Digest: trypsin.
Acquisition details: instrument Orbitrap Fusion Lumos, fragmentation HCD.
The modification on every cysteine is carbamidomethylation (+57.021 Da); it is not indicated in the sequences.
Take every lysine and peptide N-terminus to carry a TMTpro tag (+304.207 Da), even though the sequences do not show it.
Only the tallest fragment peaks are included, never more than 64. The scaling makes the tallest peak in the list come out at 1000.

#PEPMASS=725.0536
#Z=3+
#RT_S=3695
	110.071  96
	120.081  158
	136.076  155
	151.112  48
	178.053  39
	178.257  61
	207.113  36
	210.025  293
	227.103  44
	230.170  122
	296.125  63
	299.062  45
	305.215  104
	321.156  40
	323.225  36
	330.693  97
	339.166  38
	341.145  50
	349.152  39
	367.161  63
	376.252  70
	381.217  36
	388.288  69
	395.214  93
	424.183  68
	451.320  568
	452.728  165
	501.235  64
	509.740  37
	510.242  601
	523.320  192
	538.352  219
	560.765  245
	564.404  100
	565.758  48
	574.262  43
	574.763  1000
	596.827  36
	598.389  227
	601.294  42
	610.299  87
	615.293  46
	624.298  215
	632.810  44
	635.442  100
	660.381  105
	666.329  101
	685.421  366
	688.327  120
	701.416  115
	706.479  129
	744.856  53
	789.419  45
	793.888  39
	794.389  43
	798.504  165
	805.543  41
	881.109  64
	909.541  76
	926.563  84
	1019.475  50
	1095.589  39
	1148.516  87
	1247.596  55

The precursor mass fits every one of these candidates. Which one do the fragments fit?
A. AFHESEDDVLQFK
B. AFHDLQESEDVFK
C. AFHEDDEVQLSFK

Option C.

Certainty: 99%
Peak labels: b7^2+ = 574.763, b6^2+ = 510.242, y1 = 451.320, y3 = 685.421, y2 = 598.389, b8^2+ = 624.298, b2 = 523.320, y4 = 798.504, b5^2+ = 452.728, immonium F = 120.081, b9^2+ = 688.327, b3 = 660.381, intact tag = 305.215, b3^2+ = 330.693, immonium H = 110.071, b4^2+ = 395.214, b7 = 1148.516, y5 = 926.563, y5-NH3 = 909.541, b1 = 376.252, b6-H2O^2+ = 501.235, b8 = 1247.596, b6 = 1019.475, b7-H2O^2+ = 565.758, b8-H2O^2+ = 615.293, b4 = 789.419